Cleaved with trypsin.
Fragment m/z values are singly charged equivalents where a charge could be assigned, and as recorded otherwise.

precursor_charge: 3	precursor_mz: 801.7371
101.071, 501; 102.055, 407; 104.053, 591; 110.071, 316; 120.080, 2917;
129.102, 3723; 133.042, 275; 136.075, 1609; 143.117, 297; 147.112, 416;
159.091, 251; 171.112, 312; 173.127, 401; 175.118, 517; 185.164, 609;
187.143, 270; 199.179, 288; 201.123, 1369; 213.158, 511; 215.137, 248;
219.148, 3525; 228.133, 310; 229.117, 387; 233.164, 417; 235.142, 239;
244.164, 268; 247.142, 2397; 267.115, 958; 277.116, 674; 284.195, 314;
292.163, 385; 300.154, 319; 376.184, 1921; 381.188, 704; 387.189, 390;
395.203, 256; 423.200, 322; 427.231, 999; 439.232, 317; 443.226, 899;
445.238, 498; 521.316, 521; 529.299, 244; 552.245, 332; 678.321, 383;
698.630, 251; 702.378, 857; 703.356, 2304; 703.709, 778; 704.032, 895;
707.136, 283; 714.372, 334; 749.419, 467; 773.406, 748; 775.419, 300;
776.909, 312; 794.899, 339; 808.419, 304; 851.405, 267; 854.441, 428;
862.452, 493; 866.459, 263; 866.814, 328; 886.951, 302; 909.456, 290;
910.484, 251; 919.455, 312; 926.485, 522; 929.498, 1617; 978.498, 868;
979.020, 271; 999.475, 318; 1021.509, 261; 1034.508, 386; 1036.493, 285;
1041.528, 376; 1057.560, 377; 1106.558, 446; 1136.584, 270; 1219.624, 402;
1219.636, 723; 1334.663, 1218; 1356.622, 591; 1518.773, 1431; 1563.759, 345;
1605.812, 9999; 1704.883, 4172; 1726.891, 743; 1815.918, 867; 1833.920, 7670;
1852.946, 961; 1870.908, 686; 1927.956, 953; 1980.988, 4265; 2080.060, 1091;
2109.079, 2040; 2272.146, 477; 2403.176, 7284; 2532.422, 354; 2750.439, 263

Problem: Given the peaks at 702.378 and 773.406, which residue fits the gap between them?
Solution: They sit 71.028 apart, and that matches alanine (A) (residue mass 71.037).

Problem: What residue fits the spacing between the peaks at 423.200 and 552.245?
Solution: The interval measures 129.045 and matches glutamate (E), residue mass 129.043.

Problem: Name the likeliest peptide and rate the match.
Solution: MYKEEGLNAFYKGVAPLWMR (99%)

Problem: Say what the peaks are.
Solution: immonium E at 102.055, immonium M at 104.053, immonium F at 120.080, immonium Y at 136.075, immonium W at 159.091, y(1) at 175.118, internal GVA at 228.133, a(2) at 267.115, internal EGL at 300.154, a(3) at 395.203, b(3) at 423.200, internal FYK at 439.232, y(9) 2+ at 529.299, b(4) at 552.245, y(5) at 702.378, y(6) at 773.406, y(13) 2+ at 776.909, b(7) at 851.405, y(16) 2+ at 926.485, y(8) at 929.498, b(9) at 1036.493, y(19) 2+ at 1136.584, y(16)-H2O at 1833.920, y(17) at 1980.988, b(18)-H2O at 2080.060, y(18) at 2109.079, y(19) at 2272.146, p at 2403.176

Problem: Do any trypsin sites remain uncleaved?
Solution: 2 found, after K3 and K12.

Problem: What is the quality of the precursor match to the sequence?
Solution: From the calculated m/z, 801.7378, an error of -0.9 ppm follows.

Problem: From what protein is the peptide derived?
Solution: Solute carrier family 25 member 3 (Slc25a3, Q8VEM8, Mus musculus), residues 202 to 221.